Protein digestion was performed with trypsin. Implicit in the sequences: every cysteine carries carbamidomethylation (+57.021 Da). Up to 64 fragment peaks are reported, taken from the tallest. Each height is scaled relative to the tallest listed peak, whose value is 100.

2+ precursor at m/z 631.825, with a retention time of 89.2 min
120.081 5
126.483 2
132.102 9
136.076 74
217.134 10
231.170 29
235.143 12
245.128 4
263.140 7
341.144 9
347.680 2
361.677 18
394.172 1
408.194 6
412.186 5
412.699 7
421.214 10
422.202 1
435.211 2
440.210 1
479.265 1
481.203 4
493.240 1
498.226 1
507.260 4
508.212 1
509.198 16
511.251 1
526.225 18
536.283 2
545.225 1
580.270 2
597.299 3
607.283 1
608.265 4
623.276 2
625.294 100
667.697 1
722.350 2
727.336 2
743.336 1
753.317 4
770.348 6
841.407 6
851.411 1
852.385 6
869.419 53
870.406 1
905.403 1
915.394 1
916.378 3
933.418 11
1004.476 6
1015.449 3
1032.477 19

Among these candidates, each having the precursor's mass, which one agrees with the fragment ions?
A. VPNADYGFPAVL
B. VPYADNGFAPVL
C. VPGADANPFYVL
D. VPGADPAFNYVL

Answer: C
Count the b and y ions that match: 3 for A, 3 for B, 8 for C and 5 for D.

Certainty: 98%
Assignments:
ion	m/z
b7+	625.294
immonium Y	136.076
b9+	869.419
y2+	231.170
b10+	1032.477
internal-PGADAN	526.225
internal-YV-CO	235.143
internal-PF-CO	217.134
y1+	132.102
internal-PGAD	341.144
internal-YV	263.140
b9-NH3+	852.385
internal-PFY	408.194
a10+	1004.476
immonium F	120.081
b7-NH3+	608.265
internal-PF	245.128
internal-PFYV	507.260
a7+	597.299
b10-NH3+	1015.449
b8+	722.350
b6+	511.251
b6-H2O+	493.240
b5-H2O+	422.202
b5+	440.210
b7-H2O+	607.283
b9-H2O+	851.411